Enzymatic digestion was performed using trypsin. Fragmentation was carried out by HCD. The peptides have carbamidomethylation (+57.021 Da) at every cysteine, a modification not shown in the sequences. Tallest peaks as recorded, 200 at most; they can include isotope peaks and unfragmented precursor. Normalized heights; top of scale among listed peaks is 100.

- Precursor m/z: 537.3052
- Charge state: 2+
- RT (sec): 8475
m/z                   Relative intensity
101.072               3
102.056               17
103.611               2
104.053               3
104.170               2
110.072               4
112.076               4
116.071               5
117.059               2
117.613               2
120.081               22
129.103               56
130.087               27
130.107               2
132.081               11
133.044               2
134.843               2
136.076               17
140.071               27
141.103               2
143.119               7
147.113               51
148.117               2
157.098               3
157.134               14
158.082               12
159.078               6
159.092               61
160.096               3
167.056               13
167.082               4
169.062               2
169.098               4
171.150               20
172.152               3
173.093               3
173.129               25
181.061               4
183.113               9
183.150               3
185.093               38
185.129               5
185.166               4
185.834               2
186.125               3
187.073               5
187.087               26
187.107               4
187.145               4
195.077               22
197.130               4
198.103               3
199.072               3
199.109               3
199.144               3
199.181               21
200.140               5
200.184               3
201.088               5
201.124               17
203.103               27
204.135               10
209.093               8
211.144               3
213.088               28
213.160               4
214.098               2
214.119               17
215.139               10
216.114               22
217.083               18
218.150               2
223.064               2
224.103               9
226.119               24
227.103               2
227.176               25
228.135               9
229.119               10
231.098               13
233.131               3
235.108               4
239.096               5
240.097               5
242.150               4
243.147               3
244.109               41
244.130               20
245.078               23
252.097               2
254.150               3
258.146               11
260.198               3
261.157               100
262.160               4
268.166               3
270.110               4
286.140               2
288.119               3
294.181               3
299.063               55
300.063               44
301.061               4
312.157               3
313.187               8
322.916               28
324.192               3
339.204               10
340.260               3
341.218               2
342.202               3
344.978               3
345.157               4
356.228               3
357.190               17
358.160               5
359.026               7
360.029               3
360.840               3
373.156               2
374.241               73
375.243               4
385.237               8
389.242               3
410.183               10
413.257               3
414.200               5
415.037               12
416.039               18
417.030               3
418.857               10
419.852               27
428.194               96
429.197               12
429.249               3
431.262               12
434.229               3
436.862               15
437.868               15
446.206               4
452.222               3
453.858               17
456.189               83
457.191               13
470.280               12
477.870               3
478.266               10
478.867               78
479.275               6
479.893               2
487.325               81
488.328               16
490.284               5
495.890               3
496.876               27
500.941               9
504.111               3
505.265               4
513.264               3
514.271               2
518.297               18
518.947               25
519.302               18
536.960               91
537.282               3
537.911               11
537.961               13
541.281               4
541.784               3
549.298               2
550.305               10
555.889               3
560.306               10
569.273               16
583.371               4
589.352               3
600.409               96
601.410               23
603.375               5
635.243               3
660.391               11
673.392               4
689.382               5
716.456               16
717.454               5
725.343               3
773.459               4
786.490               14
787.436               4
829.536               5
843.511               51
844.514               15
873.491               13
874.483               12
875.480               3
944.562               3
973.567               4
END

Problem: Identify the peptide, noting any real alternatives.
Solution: ETGWLLLNK - 99%

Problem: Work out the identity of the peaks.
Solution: y1 = 147.113; y2 = 261.157; y3 = 374.241; y4 = 487.325; y5 = 600.409; y6 = 786.490; y7 = 843.511; y8 = 944.562; b2 = 231.098; b3 = 288.119; y1-H2O = 129.103; y1-NH3 = 130.087; y2-H2O = 243.147; y2-NH3 = 244.130; y3-H2O = 356.228; y6-NH3^2 = 385.237; b2-H2O = 213.088; b3-H2O = 270.110; b4-H2O = 456.189; b5-H2O = 569.273; a1 = 102.056; a2 = 203.103; int(LLL) = 340.260; int(LLN) = 341.218; int(TGW) = 345.157; int(WLL) = 413.257; int(GWLL) = 470.280; W immonium = 159.092; y1-H2O iso1 = 130.107; y1 iso1 = 148.117; W immonium iso1 = 160.096; y2 iso1 = 262.160; y3 iso1 = 375.243; b4-H2O iso1 = 457.191; y4 iso1 = 488.328; y5 iso1 = 601.410; y7 iso1 = 844.514
Likely interfering peptide: VNVEAPDVNLEGLGGK, charge 3, m/z 537.62; its peaks: y2 = 204.135; b2 = 214.119; b3 = 313.187; y5 = 431.262; y6 = 560.306; y7 = 673.392; b7 = 725.343; y8 = 787.436